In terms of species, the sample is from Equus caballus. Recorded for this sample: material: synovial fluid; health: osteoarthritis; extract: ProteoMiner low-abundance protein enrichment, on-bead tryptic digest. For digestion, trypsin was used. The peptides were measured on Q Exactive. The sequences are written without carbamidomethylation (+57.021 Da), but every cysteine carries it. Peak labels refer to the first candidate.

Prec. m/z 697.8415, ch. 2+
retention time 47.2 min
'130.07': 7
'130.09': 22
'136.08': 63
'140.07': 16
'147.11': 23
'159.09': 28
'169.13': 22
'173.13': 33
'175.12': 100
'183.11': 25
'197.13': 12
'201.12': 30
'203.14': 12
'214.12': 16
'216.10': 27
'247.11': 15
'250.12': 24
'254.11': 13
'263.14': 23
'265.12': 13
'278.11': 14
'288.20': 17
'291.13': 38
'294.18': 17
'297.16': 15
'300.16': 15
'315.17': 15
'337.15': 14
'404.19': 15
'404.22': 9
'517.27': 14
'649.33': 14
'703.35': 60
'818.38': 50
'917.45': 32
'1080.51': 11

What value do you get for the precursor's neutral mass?
(m/z − 1.00728) × 2 = 1393.668 Da.

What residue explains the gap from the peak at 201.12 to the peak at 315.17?
The gap amounts to 114.05; the matching residue is asparagine (N) at residue mass 114.04.

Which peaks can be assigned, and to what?
m/z 136.08: immonium Y
m/z 159.09: immonium W
m/z 173.13: a_2
m/z 175.12: y_1
m/z 183.11: b_2-H2O
m/z 201.12: b_2
m/z 216.10: internal TN
m/z 250.12: internal NY-CO
m/z 263.14: internal YV
m/z 278.11: internal NY
m/z 297.16: b_3-H2O
m/z 315.17: b_3
m/z 404.19: y_3
m/z 517.27: y_4
m/z 703.35: y_5
m/z 818.38: y_6
m/z 917.45: y_7
m/z 1080.51: y_8

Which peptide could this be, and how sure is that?
VTNYVDWINDR, 99%